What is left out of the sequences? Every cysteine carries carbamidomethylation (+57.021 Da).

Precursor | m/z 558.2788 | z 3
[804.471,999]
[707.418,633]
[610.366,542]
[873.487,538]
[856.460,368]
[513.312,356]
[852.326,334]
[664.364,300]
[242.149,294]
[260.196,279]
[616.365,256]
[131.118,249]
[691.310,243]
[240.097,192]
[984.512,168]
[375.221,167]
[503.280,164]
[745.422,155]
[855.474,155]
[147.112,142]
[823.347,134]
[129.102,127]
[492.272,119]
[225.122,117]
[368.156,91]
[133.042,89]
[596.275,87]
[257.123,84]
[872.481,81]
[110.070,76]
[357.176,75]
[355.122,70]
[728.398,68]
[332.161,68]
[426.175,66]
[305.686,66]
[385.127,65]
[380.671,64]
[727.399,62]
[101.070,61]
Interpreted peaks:
y4: 513.312
y5: 610.366
y5++: 305.686
y6: 707.418
y7: 804.471
b2: 257.123
b2-NH3: 240.097
b3-NH3: 355.122
b6-H2O: 691.310
b7-NH3: 852.326
b7-H2O++: 426.175
a1: 101.070
int(QL): 242.149
int(QDL): 357.176
int(SHC): 385.127
Imm-H: 110.070
Imm-C(cam): 133.042
Candidate: QQDLSHCPPPPQLR, probability 90%
Mods: only the fixed ones | Molecular formula: C71H113N23O22S | Intensity explained: 52% | Cleavages seen: 5 of 13 | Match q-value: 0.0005 | Measured neutral mass: 1671.815 Da | Order taken from the database: D3-C7, P11-R14

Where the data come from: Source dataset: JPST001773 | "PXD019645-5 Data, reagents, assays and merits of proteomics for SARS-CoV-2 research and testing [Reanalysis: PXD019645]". Digestion of the proteins employed trypsin. The mass spectrometer was Orbitrap Fusion Lumos.